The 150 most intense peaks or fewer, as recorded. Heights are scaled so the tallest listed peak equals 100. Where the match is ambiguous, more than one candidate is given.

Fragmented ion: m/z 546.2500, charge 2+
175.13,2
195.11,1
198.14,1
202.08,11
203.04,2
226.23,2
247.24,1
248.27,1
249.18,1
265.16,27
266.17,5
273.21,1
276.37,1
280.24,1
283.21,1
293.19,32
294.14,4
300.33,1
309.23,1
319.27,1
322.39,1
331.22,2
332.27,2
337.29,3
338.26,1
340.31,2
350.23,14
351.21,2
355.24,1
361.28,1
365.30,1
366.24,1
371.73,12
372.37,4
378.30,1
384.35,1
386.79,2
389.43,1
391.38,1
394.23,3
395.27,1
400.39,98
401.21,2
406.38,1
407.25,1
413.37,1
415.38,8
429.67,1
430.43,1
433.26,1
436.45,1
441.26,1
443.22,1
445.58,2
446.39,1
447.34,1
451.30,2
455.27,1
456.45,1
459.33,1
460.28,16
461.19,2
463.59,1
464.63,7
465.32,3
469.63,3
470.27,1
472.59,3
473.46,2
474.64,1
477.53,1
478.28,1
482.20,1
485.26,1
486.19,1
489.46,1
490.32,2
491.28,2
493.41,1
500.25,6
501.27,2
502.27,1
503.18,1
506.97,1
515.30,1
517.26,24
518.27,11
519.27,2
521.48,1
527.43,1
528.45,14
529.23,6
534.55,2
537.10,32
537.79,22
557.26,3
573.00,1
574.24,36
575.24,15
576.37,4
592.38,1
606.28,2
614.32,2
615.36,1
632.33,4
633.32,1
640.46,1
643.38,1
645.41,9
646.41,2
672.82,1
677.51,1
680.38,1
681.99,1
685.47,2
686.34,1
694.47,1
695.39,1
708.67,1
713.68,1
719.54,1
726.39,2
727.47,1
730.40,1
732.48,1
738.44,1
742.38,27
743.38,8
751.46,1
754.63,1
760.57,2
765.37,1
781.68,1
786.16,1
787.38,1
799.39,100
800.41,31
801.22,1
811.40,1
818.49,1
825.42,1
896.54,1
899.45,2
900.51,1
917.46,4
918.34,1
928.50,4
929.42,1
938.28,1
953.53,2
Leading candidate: YEGPAGGPGMR, probability 99%
Chemical formula: C46H70N14O15S | Precursor error: -1.0 ppm | Explained intensity: 69% | Bond coverage: 8 of 10 | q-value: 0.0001
Identified fragments:
175.13 y1
265.16 a2
293.19 b2
332.27 b3-H2O
350.23 b3
351.21 b3 isotope
371.73 y8 2+
400.39 y9 2+
460.28 y4
461.19 y4 isotope
517.26 y5
518.27 b5
519.27 b5 isotope
537.10 prec-H2O 2+
574.24 y6
632.33 b7
633.32 b7 isotope
645.41 y7
646.41 y7 isotope
742.38 y8
743.38 y8 isotope
799.39 y9
800.41 y9 isotope
899.45 b10-H2O
900.51 b10-H2O isotope
917.46 b10
918.34 b10 isotope
928.50 y10
929.42 y10 isotope

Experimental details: Species in the dataset: Bathymodiolus thermophilus and Bathymodiolus azoricus. Sample details: material: gill tissue. The peptides result from digestion with trypsin. The fragment scans are low resolution (about ±0.5 m/z).